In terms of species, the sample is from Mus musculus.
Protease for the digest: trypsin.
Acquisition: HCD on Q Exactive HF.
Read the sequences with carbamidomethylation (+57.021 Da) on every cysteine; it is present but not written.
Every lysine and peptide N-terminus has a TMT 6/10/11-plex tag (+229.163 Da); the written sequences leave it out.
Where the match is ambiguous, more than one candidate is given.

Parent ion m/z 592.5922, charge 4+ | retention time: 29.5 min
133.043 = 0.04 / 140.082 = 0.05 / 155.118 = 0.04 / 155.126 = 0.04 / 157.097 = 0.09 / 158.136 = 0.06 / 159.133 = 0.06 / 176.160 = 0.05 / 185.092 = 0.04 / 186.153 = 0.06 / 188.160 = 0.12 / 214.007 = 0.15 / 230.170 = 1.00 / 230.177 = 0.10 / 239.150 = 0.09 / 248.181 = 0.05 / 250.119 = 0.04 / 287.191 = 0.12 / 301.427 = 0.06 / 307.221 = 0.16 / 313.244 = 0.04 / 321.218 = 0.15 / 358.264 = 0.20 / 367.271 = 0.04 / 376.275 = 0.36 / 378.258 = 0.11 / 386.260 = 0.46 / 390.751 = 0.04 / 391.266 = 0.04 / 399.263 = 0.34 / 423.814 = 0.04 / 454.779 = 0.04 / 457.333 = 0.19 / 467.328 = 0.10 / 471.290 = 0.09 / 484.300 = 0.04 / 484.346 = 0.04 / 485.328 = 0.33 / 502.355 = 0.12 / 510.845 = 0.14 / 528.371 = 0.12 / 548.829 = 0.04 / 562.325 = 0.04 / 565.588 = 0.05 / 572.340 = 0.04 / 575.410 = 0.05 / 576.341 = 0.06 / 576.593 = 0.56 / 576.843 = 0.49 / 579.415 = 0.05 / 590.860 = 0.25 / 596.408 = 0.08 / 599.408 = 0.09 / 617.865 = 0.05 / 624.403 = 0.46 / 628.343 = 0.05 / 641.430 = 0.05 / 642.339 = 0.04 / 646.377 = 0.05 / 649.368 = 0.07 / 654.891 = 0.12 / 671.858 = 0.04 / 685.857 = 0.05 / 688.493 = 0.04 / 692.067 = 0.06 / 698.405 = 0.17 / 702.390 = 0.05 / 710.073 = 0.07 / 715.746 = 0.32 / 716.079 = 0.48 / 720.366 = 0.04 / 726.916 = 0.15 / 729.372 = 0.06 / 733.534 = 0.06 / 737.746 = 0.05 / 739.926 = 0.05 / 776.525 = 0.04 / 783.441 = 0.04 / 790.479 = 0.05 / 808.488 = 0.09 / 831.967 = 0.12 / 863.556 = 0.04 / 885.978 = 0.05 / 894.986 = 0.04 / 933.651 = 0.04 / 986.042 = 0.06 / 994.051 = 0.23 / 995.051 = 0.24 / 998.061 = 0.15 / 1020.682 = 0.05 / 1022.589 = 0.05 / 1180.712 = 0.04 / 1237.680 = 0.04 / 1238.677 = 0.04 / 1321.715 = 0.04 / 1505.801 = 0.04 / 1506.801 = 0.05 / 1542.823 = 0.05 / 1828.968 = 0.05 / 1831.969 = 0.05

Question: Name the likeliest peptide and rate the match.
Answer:
* GVVRPSM[+15.9949]SQCSSLKK: very strong, 99%

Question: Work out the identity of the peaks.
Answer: 133.043 imm(C(cam)), 230.170 intact tag, 287.191 b1, 321.218 b4++, 358.264 a2, 367.271 y2++, 376.275 y1, 386.260 b2, 423.814 y3++, 457.333 a3, 467.328 y4++, 485.328 b3, 510.845 y5++, 576.593 precursor-CH4SO++++, 576.843 precursor-CH4SO++++ 13C, 590.860 y6++, 624.403 b4-NH3, 628.343 y12+++, 641.430 b4, 646.377 y7-NH3++, 654.891 y7++, 698.405 y8++, 733.534 y2, 808.488 b6-NH3, 933.651 y4, 1020.682 y5, 1180.712 y6